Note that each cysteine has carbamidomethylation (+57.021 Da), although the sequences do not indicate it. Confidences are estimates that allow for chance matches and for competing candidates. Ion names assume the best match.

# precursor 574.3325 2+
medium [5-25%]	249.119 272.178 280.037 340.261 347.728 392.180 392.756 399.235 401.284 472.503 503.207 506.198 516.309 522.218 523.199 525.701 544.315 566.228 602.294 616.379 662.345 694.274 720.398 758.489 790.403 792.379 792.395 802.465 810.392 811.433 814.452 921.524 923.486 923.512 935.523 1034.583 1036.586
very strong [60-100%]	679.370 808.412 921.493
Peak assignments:
* 808.412 = y6
* 679.370 = y5
* 921.493 = y7
* 516.309 = y4
* 790.403 = y6-H2O
* 401.284 = y3
* 1034.583 = y8
* 392.180 = int. YDL
* 340.261 = b3
* 662.345 = y5-NH3
Shortlist:
- LLIEYDLLR | almost certain, 99%
Cleavages seen: 6 of 8 | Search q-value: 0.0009

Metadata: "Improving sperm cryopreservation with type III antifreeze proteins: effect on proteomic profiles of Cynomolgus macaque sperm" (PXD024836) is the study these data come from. Recorded for this sample: organism: Macaca fascicularis; material: sperm. Cleavage enzyme: trypsin. Data were collected on timsTOF Pro.